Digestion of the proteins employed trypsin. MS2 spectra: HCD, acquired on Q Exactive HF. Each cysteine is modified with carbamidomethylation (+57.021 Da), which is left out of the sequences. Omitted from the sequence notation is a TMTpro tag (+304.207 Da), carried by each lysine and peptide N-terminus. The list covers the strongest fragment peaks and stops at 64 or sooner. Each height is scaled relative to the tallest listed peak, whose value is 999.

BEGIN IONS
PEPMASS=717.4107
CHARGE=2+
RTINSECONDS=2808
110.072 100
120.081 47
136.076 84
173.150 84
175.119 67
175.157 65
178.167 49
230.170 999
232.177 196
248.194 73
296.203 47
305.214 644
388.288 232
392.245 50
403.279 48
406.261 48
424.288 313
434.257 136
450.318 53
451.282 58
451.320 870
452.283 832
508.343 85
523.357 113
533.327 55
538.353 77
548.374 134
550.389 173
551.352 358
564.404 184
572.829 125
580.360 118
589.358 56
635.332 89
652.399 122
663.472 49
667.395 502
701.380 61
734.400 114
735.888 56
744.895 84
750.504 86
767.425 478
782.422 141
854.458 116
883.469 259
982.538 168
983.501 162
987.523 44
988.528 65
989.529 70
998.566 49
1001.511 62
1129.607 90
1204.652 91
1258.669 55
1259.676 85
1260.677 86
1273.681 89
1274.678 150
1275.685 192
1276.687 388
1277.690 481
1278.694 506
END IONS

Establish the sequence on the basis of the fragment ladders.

In neutral form, the 2+ precursor at m/z 717.4107 has a mass of 1432.807 Da.

Here is the y series, read from the C-terminus and starting from water plus a proton (19.018):
y1 451.320: +432.302 = K(+304.21)
y2 580.360: +129.040 = E
y3 667.395: +87.035 = S
y4 782.422: +115.027 = D
y5 883.469: +101.047 = T
y6 982.538: +99.069 = V
Subtract the last y ion from the whole peptide (MH+): 451.28 = F with the terminal +304.21

b series, reading in from the N-terminus, initial value a proton (1.007):
b1 452.283: +451.276 = F with the terminal +304.21
b2 551.352: +99.069 = V
b3 652.399: +101.047 = T
b4 767.425: +115.026 = D
b5 854.458: +87.033 = S
b6 983.501: +129.043 = E
End of the b ladder to MH+ - H2O: 432.30 = K(+304.21)

The spectrum is assigned to FVTDSEK, calculated mass 1432.806 Da.

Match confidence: confident, 99%
Peak annotations: 120.081 is imm F, 305.214 is intact tag, 424.288 is a(1), 451.320 is y(1), 452.283 is b(1), 523.357 is a(2), 551.352 is b(2), 580.360 is y(2), 652.399 is b(3), 667.395 is y(3), 767.425 is b(4), 782.422 is y(4), 854.458 is b(5), 883.469 is y(5), 982.538 is y(6), 983.501 is b(6)